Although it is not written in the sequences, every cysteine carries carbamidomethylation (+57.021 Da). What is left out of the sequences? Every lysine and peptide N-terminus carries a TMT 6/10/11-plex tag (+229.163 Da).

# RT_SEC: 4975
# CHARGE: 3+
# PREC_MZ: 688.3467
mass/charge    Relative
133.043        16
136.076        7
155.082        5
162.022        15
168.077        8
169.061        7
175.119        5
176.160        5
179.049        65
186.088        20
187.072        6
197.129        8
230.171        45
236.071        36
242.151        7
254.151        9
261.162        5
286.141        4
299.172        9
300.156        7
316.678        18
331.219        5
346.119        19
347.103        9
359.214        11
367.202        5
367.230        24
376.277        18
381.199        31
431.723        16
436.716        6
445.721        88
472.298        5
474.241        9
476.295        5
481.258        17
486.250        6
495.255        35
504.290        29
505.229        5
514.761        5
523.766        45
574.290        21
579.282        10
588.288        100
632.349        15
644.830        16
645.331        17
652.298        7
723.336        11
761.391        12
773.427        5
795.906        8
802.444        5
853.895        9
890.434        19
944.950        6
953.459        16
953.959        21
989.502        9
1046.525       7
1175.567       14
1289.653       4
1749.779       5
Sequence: HHQEEVGELLGQIQGC (confidence 0.99)
Modifications: only the fixed ones; Calculated mass: 2062.0105 Da; Intensity explained: 73%; Bonds covered: 11 of 15; Protein: Neurofilament heavy polypeptide (Nefh, P19246); Peptide ends: one end was not made by the enzyme; Order not fixed by the main ion series: L10-Q14
Peaks accounted for:
133.043  imm. C(cam)
169.061  int(GE-H2O)
179.049  y1+
186.088  int(GQ)
187.072  int(GE)
230.171  whole tag
236.071  y2+
242.151  int(QI)
286.141  int(EVG)
299.172  int(LGQ)
300.156  int(GEL)
316.678  b3++
346.119  y3-H2O+
347.103  y3-NH3+
367.230  b1+
381.199  b4++
436.716  b5-H2O++
445.721  b5++
476.295  a2+
486.250  b6-H2O++
495.255  b6++
504.290  b2+
514.761  b7-H2O++
523.766  b7++
579.282  b8-H2O++
588.288  b8++
632.349  b3+
644.830  b9++
645.331  b9++ 13C
761.391  b4+
890.434  b5+
989.502  b6+
1046.525  b7+
1175.567  b8+

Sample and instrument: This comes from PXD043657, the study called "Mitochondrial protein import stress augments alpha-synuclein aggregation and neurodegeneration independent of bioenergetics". The origin of the sample is Mus musculus. Conditions of this sample: material: spinal cord, Triton X-100 insoluble fraction; extract: 0.5% Triton X-100 insoluble fraction. Enzyme: trypsin. Instrument: Orbitrap Fusion Lumos.